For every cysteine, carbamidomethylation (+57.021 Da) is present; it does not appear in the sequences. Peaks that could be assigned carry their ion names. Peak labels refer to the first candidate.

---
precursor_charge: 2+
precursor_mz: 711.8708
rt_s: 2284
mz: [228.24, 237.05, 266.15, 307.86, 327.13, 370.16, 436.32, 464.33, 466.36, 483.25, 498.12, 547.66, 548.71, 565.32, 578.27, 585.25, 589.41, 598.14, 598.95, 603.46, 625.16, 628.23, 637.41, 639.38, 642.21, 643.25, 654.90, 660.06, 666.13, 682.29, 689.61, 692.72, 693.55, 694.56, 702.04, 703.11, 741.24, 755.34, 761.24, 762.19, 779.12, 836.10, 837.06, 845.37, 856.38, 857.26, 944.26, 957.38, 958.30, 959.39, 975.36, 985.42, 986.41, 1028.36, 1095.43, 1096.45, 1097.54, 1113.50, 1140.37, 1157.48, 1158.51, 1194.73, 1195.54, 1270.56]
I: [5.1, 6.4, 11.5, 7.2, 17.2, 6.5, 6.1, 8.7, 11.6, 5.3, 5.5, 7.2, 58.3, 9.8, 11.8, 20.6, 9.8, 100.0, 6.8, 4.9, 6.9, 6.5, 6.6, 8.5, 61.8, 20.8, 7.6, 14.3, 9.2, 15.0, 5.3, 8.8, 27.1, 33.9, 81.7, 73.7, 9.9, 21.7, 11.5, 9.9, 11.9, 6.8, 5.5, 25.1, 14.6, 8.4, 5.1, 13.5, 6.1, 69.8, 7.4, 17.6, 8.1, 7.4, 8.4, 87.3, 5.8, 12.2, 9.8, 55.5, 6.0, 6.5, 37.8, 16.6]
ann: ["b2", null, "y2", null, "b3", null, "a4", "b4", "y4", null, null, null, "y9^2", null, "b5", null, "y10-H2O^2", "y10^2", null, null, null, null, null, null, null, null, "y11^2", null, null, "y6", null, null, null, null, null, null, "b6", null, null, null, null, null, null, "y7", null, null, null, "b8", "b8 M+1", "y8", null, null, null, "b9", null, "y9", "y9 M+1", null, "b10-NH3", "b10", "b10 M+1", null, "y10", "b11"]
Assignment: NIVHNYSEAEIK(+6) (confidence 99%)
Modified residues: a heavy SILAC label on K12 | Chemical formula: C56[13C]6H97N17O21 | Share of listed intensity explained: 51% | Cleavages seen: 10 of 11 | Order not fixed by the main ion series: S7-E8

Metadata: The sample was obtained from Mus musculus. Digestion was done with trypsin. MS/MS acquired on LTQ Orbitrap. The fragment scans are low resolution (about ±0.5 m/z).